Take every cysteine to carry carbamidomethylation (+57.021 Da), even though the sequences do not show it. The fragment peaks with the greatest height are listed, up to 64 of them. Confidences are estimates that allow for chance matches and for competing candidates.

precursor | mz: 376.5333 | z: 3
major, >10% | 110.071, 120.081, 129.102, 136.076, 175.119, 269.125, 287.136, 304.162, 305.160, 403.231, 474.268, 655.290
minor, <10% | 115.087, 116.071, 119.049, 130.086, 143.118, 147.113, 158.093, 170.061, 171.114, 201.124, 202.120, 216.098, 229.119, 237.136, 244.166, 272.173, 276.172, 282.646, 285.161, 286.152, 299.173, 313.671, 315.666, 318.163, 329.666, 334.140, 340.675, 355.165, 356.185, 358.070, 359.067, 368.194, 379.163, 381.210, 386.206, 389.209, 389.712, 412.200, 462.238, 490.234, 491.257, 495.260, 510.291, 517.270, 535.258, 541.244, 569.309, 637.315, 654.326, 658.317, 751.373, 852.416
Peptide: FKTNYAVER - 98%
Modifications: none
Calculated mass: 1126.5771 Da
Backbone bonds with an ion: 7 of 8
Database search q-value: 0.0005
Protein's organism: Homo sapiens
Precursor neutral mass: 1126.578 Da
Interpreted peaks: immonium F (120.081) | immonium Y (136.076) | internal AV-CO (143.118) | y1-NH3 (158.093) | internal AV (171.114) | y1 (175.119) | internal VE-CO (201.124) | y3^2+ (202.120) | internal TN (216.098) | internal VE (229.119) | b2 (276.172) | y2-H2O (286.152) | y2-NH3 (287.136) | y2 (304.162) | internal TNY (379.163) | y3-NH3 (386.206) | y3 (403.231) | y4 (474.268) | b4 (491.257) | b5 (654.326) | y6 (751.373) | y7 (852.416)

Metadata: The origin of the sample is Homo sapiens. Sample details: strain: RPMI8226; material: myeloma cell line immunoprecipitate; genotype: transfected with HA-EZH2 plasmid; treatment: anti-HA immunoprecipitation (bait HA-EZH2); extract: anti-HA immunoprecipitate, SDS-PAGE gel band, trypsin digest. Peptides were generated by digestion with trypsin. Mass spectrometer LTQ Orbitrap, fragmentation HCD.